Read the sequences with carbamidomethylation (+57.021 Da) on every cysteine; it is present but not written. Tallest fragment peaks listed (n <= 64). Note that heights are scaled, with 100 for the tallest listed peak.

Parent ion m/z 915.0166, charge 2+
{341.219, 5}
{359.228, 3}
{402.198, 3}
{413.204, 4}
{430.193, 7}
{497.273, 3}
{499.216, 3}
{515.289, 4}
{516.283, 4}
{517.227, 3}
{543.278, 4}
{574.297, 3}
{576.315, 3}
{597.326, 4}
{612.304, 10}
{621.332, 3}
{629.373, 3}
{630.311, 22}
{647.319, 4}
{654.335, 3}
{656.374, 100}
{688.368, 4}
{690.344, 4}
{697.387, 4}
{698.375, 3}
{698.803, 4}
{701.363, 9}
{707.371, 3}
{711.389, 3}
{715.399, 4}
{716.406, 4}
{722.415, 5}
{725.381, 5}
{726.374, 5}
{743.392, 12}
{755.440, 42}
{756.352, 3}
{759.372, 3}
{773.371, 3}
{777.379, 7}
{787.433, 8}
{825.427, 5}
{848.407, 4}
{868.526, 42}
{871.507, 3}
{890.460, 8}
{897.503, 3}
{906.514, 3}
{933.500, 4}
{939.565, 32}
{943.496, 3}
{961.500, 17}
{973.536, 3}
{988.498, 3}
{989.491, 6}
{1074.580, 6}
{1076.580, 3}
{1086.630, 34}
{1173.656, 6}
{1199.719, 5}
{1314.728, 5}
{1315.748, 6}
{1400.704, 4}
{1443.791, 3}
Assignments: y6 = 656.374, y7 = 755.440, y8 = 868.526, y9 = 939.565, y10 = 1086.630, y11 = 1199.719, y12 = 1314.728, b5 = 515.289, b6 = 630.311, b7 = 743.392, b8 = 890.460, b9 = 961.500, b10 = 1074.580, b11 = 1173.656, b5-18 = 497.273, b6-18 = 612.304, b7-18 = 725.381, b7-17 = 726.374, b9-18 = 943.496, a7 = 715.399, a9 = 933.500, SSVQ internal = 402.198, SVQD internal = 430.193
Top candidate: ISSVQDIFALVPAAEIR (high, 90%)
Mods: none
Mass error: +5.0 ppm
Explained intensity: 71%
Backbone bonds with an ion: 7 of 16
Measured neutral mass: 1828.019 Da

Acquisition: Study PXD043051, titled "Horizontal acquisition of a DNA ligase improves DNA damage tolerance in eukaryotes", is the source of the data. Organism(s): Adineta vaga. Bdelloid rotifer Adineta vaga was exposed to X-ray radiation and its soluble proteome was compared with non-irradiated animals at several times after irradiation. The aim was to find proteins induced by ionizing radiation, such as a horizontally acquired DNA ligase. Sample conditions: material: whole animal soluble protein extract. Digestion protease: trypsin. The spectra were recorded on timsTOF Pro.